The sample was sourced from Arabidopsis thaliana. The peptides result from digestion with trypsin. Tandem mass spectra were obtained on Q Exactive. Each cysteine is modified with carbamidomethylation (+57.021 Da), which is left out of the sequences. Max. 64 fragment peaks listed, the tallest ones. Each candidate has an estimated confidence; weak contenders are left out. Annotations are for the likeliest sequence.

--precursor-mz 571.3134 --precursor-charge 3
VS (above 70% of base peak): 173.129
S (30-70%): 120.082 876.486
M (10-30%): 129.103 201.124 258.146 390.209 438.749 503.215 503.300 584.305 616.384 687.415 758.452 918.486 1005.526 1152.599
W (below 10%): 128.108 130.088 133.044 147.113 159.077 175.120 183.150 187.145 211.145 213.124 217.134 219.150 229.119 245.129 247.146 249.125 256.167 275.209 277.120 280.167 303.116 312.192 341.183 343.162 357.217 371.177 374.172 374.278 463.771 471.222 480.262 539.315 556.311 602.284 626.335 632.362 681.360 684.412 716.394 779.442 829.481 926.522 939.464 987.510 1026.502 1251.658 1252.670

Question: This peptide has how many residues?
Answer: Number of residues: 15.

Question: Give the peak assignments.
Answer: y1 (175.120); y3 (390.209); y4 (503.300); y5 (616.384); y6 (687.415); y7 (758.452); y8 (918.486); b4 (471.222); b5 (584.305); b6 (681.360); y10-NH3 2+ (556.311); C(cam) immonium (133.044)

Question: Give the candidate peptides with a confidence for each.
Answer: IQDNIPICAAIISQR
Est. probability: 98%

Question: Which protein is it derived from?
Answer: Aromatic aminotransferase ISS1 (ISS1, Q9C969), residues 261 to 275; it is shared, with other genes numbering 1.

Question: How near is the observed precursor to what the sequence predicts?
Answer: By calculation the m/z is 571.3102, which means an error of +5.6 ppm.